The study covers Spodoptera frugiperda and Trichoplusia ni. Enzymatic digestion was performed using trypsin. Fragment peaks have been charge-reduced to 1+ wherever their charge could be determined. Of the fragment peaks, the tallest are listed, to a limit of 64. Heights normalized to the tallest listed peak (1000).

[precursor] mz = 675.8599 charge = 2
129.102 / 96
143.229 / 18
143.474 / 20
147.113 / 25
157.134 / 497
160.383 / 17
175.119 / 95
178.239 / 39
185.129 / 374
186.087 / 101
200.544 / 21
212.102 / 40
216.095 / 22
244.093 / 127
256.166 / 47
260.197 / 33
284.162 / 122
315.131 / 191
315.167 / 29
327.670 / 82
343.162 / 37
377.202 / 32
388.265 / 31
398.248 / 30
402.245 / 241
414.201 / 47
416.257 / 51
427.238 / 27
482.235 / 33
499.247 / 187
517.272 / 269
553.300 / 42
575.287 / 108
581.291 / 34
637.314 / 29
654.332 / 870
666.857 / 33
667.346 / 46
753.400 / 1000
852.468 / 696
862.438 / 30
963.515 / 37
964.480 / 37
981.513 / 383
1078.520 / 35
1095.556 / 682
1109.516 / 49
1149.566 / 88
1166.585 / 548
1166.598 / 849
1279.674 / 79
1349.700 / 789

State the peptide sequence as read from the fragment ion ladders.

The precursor at m/z 675.8599 with charge 2+ has a neutral mass of 1349.705 Da.

y ladder, read from the C-terminal end, beginning with water plus a proton (19.018):
y1 175.119: +156.101 = R
y3 402.245: +227.126 = a gap that may be A + R, or L/I + N, or Q + V (this step gives no order)
y4 517.272: +115.027 = D
y5 654.332: +137.060 = H
y6 753.400: +99.068 = V
y7 852.468: +99.068 = V
y8 981.513: +129.045 = E
y9 1095.556: +114.043 = N
y10 1166.585: +71.029 = A
y11 1279.674: +113.089 = L/I
Difference between MH+ and the last y ion: 71.04 = A

b series, read from the N-terminus, beginning at a proton (1.007):
b2 185.129: +184.122 = a gap that may be A + L/I (this step gives no order)
b3 256.166: +71.037 = A
b5 499.247: +243.081 = a gap that may be D + Q, or E + N, or G + W (this step gives no order)

What the steps support is ALANEVVHD<gap 227.126>R; they leave the rest open. Any L could be I.

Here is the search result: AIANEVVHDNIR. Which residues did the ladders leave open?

227.126 = NI (calculated 227.127)
Calculated mass 1349.705 Da; observed 1349.705 Da.

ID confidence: near certain
Interpreted peaks: 753.400 [y6], 654.332 [y5], 852.468 [y7], 1095.556 [y9], 1166.585 [y10], 157.134 [a2], 981.513 [y8], 185.129 [b2], 517.272 [y4], 402.245 [y3], 315.131 [internal ANE], 499.247 [b5], 244.093 [internal NE], 575.287 [y10-NH3++], 186.087 [internal AN], 175.119 [y1], 1149.566 [y10-NH3], 1279.674 [y11], 256.166 [b3], 414.201 [internal ANEV], 667.346 [precursor-NH3++], 964.480 [y8-NH3], 343.162 [internal NEV], 1078.520 [y9-NH3], 581.291 [b6-NH3], 666.857 [precursor-H2O++], 377.202 [y6++]